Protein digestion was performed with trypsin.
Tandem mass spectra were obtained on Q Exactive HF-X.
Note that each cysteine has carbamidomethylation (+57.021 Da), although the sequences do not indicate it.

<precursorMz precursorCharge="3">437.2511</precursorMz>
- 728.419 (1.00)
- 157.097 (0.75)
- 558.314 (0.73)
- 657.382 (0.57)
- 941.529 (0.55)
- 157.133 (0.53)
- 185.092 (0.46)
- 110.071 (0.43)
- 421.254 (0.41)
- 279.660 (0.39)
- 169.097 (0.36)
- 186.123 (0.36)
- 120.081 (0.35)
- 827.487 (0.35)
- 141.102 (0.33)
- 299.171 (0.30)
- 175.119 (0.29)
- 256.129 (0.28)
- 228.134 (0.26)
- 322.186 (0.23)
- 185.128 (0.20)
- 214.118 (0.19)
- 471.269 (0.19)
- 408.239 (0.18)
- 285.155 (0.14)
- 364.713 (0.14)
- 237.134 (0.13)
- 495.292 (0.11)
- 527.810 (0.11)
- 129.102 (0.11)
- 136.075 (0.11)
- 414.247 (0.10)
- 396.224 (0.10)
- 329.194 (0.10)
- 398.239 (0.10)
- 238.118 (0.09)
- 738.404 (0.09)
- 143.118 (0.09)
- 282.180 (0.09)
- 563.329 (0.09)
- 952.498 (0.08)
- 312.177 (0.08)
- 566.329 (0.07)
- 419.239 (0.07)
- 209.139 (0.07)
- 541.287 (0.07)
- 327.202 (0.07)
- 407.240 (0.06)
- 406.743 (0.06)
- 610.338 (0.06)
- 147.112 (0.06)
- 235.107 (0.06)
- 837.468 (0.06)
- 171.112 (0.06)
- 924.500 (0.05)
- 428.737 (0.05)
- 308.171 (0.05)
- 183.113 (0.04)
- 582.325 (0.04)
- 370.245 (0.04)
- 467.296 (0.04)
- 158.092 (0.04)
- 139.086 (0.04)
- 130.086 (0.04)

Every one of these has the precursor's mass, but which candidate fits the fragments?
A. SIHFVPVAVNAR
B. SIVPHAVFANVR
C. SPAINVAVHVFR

(C)

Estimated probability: 99%
Peak labels: 175.12 y1 | 322.19 y2 | 421.25 y3 | 558.31 y4 | 279.66 y4^2+ | 657.38 y5 | 329.19 y5^2+ | 728.42 y6 | 364.71 y6^2+ | 827.49 y7 | 414.25 y7^2+ | 941.53 y8 | 471.27 y8^2+ | 527.81 y9^2+ | 563.33 y10^2+ | 408.24 y11^3+ | 185.09 b2 | 256.13 b3 | 582.33 b6 | 158.09 y1-17 | 541.29 y4-17 | 924.50 y8-17 | 238.12 b3-18 | 157.10 a2 | 228.13 a3 | 141.10 internal PA-28 | 143.12 internal VA-28 | 157.13 internal AI-28 | 169.10 internal PA | 171.11 internal VA | 185.13 internal AI | 186.12 internal NV-28 | 209.14 internal VH-28 | 214.12 internal NV | 237.13 internal VH | 282.18 internal PAI | 285.16 internal NVA | 299.17 internal AIN | 308.17 internal AVH | 327.20 internal INV | 396.22 internal PAIN | 398.24 internal AINV | 407.24 internal VAVH | 495.29 internal PAINV | 566.33 internal PAINVA | 110.07 imm(H) | 120.08 imm(F)